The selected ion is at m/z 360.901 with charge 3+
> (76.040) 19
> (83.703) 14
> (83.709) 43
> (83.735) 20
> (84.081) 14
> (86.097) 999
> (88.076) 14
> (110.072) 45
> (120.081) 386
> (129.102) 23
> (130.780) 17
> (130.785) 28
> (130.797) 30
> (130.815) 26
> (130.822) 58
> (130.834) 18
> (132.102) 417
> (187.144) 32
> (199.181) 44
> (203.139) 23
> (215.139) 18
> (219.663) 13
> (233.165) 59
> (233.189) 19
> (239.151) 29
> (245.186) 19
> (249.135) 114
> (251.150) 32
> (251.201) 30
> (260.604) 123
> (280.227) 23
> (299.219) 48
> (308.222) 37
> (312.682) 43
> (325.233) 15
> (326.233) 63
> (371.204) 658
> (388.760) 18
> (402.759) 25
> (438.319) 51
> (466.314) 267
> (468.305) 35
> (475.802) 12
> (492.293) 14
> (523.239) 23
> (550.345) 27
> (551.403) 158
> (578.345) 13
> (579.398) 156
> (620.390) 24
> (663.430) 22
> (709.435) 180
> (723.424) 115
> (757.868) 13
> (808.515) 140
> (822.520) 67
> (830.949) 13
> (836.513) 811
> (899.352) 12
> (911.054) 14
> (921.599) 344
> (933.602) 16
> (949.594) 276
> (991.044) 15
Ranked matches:
1. VRDPRVLIL 99%
Monoisotopic mass: 1079.6815 Da
Share of listed intensity explained: 72%
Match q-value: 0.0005
Protein match: Antigen peptide transporter 2 (TAP2, Q03519)
Residues: 622-630
Protein's organism: Homo sapiens
Assigned peaks:
Imm-L/I: 86.10
b2-NH3 2+: 120.08
y1: 132.10
b2-NH3: 239.15
y2: 245.19
b5 2+: 312.68
b3: 371.20
PRVL internal: 466.31
PRVLI internal: 579.40
b6: 723.42
a7: 808.52
b7: 836.51
a8: 921.60
b8: 949.59

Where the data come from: Sample origin: Homo sapiens. Experimental condition: material: lung tumor tissue; clinical group: non-small cell lung carcinoma; extract: MHC class I immunoprecipitation (W6/32), eluted peptides. The workflow contained no protease digestion step. The mass spectrometer was orbitrap.